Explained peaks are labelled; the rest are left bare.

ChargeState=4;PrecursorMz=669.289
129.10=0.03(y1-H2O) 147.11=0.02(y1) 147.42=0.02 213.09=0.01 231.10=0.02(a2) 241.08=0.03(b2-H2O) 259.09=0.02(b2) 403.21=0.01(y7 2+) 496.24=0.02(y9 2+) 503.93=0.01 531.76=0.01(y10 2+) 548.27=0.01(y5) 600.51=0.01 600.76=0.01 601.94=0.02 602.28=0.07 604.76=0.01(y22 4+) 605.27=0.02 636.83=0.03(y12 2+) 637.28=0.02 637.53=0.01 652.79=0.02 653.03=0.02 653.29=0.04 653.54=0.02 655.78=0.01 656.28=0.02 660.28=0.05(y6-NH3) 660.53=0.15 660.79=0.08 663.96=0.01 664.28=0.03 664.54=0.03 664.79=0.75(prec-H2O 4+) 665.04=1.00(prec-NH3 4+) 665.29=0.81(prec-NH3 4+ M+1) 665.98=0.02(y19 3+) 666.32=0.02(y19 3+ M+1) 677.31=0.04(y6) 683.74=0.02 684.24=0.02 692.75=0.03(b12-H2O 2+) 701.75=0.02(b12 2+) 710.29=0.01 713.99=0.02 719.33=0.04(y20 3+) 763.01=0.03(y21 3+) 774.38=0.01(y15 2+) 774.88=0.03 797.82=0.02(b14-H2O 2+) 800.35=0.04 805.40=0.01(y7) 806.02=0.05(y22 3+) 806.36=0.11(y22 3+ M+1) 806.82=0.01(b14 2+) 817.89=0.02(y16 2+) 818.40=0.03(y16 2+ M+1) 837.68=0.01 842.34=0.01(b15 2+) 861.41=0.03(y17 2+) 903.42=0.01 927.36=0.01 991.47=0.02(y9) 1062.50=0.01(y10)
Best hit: EEEMC[+57.0215]HHSSSSTPLAADKESQGEK
How sure: 99%
Mods: carbamidomethylation on C5 | Bonds covered: 14 of 23 | Neutral mass: 2673.127 Da | Stretches of unproven order: S10-T12, P13-L14, A16-D17, S20-E23

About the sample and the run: Recorded for this sample: run type: standard. The data were collected using HCD fragmentation. Origin: chemical peptide synthesis.